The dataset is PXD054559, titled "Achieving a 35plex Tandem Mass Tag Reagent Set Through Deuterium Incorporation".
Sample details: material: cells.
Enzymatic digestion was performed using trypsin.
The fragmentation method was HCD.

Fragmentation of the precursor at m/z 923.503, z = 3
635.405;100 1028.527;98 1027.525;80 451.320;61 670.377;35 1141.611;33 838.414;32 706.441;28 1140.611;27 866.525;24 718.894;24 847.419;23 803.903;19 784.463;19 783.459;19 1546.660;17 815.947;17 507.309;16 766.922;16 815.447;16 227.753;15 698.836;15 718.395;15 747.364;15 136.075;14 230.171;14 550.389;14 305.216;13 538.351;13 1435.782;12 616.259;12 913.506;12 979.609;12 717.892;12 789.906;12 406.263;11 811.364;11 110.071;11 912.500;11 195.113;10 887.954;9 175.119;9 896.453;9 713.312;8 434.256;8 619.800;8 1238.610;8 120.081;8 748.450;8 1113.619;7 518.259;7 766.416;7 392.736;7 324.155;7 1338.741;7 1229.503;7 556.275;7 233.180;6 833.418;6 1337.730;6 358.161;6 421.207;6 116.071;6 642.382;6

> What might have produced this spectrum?
- [TMTpro]-TTYLEDLPPPPEYELAPSK[TMTpro] 99%

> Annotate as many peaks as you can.
* 635.405 = y3
* 1028.527 = b6 M+1
* 1027.525 = b6
* 451.320 = y1
* 670.377 = b3
* 1141.611 = b7 M+1
* 706.441 = y4
* 1140.611 = b7
* 718.894 = y10 2+ M+2
* 784.463 = b4 M+1
* 783.459 = b4
* 507.309 = b2
* 718.395 = y10 2+ M+1
* 136.075 = Y immonium
* 305.216 = intact tag
* 538.351 = y2
* 616.259 = internal PPEYE
* 913.506 = b5 M+1
* 717.892 = y10 2+
* 406.263 = b1
* 912.500 = b5
* 713.312 = internal PPPEYE
* 518.259 = internal PPPPE
* 766.416 = y11 2+
* 324.155 = internal PPE
* 1338.741 = y9 M+1
* 1337.730 = y9
* 358.161 = internal LED
* 421.207 = internal PPPE
* 642.382 = a3

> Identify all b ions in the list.
b1, b2, b3, b4, b5, b6 and b7.

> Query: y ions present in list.
y1, y2, y3, y4, y9, y10 and y11.